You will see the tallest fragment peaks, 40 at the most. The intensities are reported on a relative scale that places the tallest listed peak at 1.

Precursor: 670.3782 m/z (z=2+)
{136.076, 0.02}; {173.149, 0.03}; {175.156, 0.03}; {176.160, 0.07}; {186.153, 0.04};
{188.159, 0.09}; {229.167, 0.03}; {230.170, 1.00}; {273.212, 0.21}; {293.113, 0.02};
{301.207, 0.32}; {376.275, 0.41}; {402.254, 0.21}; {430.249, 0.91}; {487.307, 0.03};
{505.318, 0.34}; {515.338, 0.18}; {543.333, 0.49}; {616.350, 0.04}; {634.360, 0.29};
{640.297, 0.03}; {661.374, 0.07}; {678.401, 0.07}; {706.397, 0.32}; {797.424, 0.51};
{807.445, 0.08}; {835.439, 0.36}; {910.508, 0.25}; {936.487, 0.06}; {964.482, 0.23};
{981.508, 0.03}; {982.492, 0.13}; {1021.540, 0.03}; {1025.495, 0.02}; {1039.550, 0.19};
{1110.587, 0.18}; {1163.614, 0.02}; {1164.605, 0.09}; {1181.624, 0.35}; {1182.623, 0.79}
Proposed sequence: (tmt)-AEIYEEK(tmt) (confidence 0.99)
Mods: a TMT 6/10/11-plex tag on the N-terminus and a TMT 6/10/11-plex tag on K7
Elemental formula: C55[13C]8H100N10[15N]2O19
Mass error: -1.4 ppm
Matched intensity: 77%
Cleavages seen: 6 of 6
Organism: Drosophila melanogaster
Measured neutral mass: 1338.742 Da
Residues whose order the peaks leave open: none
Annotated peaks:
376.275 → y1
505.318 → y2
634.360 → y3
797.424 → y4
910.508 → y5
1039.550 → y6
301.207 → b1
430.249 → b2
543.333 → b3
706.397 → b4
835.439 → b5
964.482 → b6
487.307 → y2-H2O
616.350 → y3-H2O
1021.540 → y6-H2O
273.212 → a1
402.254 → a2
515.338 → a3
678.401 → a4
807.445 → a5
936.487 → a6
661.374 → p-H2O++
293.113 → int(YE)
136.076 → Y immonium
230.170 → intact tag

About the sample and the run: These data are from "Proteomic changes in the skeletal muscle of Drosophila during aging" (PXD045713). Source species: Drosophila melanogaster. Experimental condition: run type: fraction series; strain: w1118; material: thorax (skeletal muscle), male; mixed conditions: age 1 week and 8 weeks; fraction: 2. Enzyme used for proteolysis: trypsin. The mass spectrometer used was Orbitrap Fusion, with HCD as the fragmentation method.